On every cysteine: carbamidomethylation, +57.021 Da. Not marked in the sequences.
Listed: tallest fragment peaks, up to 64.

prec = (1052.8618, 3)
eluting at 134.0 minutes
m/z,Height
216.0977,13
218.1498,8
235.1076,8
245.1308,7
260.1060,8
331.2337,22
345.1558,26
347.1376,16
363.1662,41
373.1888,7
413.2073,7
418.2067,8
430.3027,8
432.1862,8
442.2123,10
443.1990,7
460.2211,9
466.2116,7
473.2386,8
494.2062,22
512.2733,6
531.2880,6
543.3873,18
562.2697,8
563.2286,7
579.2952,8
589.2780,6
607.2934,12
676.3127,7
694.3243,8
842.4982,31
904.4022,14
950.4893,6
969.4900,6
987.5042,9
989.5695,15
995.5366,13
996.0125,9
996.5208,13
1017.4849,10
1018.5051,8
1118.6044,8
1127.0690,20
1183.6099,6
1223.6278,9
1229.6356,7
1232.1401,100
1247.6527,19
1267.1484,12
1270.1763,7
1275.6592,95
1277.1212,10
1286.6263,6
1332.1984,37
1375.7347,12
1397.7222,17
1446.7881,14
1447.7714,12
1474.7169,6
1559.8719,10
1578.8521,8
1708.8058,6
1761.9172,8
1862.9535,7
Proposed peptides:
1. FSQMLSPIFDQTSDIAKEEFPSDLVLAK 0.99
Calculated mass: 3155.5737 Da | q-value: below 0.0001 | Order not shown by the fragments: F1-S2, F9-D10, S13-D14, P21-D23, A27-K28
What each peak is:
- 216.0977: internal SQ
- 218.1498: y2
- 235.1076: b2
- 245.1308: internal ML
- 260.1060: internal QM
- 331.2337: y3
- 345.1558: b3-H2O
- 347.1376: internal SQM
- 363.1662: b3
- 373.1888: internal QML
- 430.3027: y4
- 460.2211: internal SQML
- 466.2116: a4
- 473.2386: internal PIFD
- 494.2062: b4
- 512.2733: internal PSDLV
- 543.3873: y5
- 579.2952: a5
- 589.2780: b5-H2O
- 607.2934: b5
- 676.3127: b6-H2O
- 694.3243: b6
- 842.4982: y8
- 987.5042: y18-NH3^2
- 989.5695: y9
- 996.0125: y18^2
- 996.5208: y18^2 iso1
- 1118.6044: y10
- 1127.0690: y20^2
- 1183.6099: y21^2
- 1223.6278: y22-NH3^2
- 1229.6356: y11-H2O
- 1232.1401: y22^2
- 1247.6527: y11
- 1267.1484: y23-NH3^2
- 1275.6592: y23^2
- 1332.1984: y24^2
- 1375.7347: y12
- 1397.7222: y25^2
- 1446.7881: y13
- 1559.8719: y14
- 1761.9172: y16
- 1862.9535: y17

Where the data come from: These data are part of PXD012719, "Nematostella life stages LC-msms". This one is from Nematostella vectensis. The protein sample was treated with trypsin for digestion. Mass spectrometer Q Exactive, fragmentation HCD.